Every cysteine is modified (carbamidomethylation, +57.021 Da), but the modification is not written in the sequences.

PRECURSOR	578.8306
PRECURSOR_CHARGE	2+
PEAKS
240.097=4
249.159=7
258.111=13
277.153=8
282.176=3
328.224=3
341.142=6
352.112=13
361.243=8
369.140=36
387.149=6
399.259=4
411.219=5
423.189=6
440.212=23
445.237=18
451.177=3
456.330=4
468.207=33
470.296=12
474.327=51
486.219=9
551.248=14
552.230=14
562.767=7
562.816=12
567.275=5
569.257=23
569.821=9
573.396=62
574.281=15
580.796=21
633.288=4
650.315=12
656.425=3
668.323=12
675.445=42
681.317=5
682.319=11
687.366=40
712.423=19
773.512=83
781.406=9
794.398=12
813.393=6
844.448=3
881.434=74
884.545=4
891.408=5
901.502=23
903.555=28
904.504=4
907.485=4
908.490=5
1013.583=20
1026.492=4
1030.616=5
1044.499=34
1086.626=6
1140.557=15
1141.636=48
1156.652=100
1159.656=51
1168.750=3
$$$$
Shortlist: {"AALK[hydroxyisobutyryl]LEPSNK": "low"}
Neutral mass: 1155.647 Da
Matched peaks: 445.24 [y4]; 470.30 [b4]; 569.82 [parent-H2O²⁺]; 574.28 [y5]; 687.37 [y6]; 712.42 [b6]; 901.50 [y7]; 1156.65 [parent]

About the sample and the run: Source species: Mus musculus. Proteins were subjected to digestion with trypsin. Spectrometer: timsTOF Pro. Where isotope peaks gave a fragment's charge, it was converted to its singly charged m/z.